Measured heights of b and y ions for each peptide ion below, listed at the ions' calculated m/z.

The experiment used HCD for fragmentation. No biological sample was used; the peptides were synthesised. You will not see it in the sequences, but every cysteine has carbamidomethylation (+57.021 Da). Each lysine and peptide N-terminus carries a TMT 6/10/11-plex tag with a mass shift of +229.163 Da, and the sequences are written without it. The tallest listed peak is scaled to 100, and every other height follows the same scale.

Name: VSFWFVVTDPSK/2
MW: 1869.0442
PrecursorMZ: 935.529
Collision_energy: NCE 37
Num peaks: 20
329.239 15 b1+
376.276 15 y1+
416.271 16 b2+
463.308 4 y2+
560.361 100 y3+
563.339 20 b3+
675.387 6 y4+
749.418 20 b4+
776.435 9 y5+
875.504 10 y6+
896.487 25 b5+
974.572 5 y7+
995.555 17 b6+
1094.624 9 b7+
1121.640 6 y8+
1195.671 2 b8+
1307.720 3 y9+
1310.698 16 b9+
1454.788 1 y10+
1541.820 2 y11+

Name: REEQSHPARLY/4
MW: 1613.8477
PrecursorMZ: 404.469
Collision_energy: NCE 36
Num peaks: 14
182.081 11 y1+
193.639 7 b1++
295.165 6 y2+
310.182 24 y5++
322.682 30 b3++
386.711 33 b4++
430.227 32 b5++
451.266 16 y3+
498.757 19 b6++
522.303 100 y4+
619.356 100 y5+
644.357 17 b3+
772.415 13 b4+
859.447 12 b5+

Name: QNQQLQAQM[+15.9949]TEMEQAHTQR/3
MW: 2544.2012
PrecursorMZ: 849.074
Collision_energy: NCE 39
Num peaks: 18
175.119 18 y1+
303.178 10 y2+
358.229 16 b1+
404.225 26 y3+
472.272 26 b2+
541.284 29 y4+
600.330 42 b3+
612.321 18 y5+
728.389 100 b4+
740.380 25 y6+
841.473 55 b5+
869.422 25 y7+
969.531 50 b6+
1000.463 37 y8+
1040.569 28 b7+
1129.505 15 y9+
1168.627 9 b8+
1230.553 23 y10+

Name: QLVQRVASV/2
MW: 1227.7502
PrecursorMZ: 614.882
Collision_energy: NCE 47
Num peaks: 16
118.086 7 y1+
205.118 21 y2+
276.155 2 y3+
358.229 86 b1+
427.774 24 b5++
471.313 100 b2+
477.308 4 b6++
512.827 4 b7++
531.325 6 y5+
556.343 3 b8++
570.381 78 b3+
659.383 11 y6+
698.440 24 b4+
758.452 8 y7+
854.541 1 b5+
871.536 9 y8+

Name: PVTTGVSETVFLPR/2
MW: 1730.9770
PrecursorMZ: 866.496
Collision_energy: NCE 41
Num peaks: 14
175.119 100 y1+
272.172 29 y2+
385.256 6 y3+
426.291 23 b2+
527.339 13 b3+
628.387 12 b4+
685.408 22 b5+
732.440 17 y6+
784.477 24 b6+
871.509 10 b7+
1000.551 11 b8+
1101.599 12 b9+
1104.605 8 y10+
1306.700 8 y12+

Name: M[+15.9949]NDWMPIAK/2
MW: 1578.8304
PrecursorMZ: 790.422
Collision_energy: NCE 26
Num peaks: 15
376.276 35 y1+
377.206 13 b1+
447.313 27 y2+
491.249 5 b2+
560.397 3 y3+
606.275 72 b3+
657.450 100 y4+
788.490 24 y5+
792.355 15 b4+
923.395 48 b5+
974.569 90 y6+
1089.596 6 y7+
1133.532 9 b7+
1203.639 15 y8+
1204.569 14 b8+

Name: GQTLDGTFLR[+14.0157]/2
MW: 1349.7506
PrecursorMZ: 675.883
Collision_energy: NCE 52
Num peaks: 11
189.135 100 y1+
287.192 38 b1+
302.219 6 y2+
415.250 42 b2+
449.287 2 y3+
516.298 36 b3+
607.356 12 y5+
629.382 6 b4+
744.409 20 b5+
801.430 9 b6+
902.478 1 b7+

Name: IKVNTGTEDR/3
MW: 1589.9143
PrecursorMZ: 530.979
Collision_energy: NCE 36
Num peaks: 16
175.119 100 y1+
290.146 40 y2+
343.254 15 b1+
350.760 11 b2++
400.294 8 b3++
457.315 20 b4++
507.839 8 b5++
536.350 17 b6++
577.258 7 y5+
586.874 22 b7++
624.841 19 y9++
651.395 38 b8++
678.305 10 y6+
708.909 63 b9++
792.348 11 y7+
891.417 7 y8+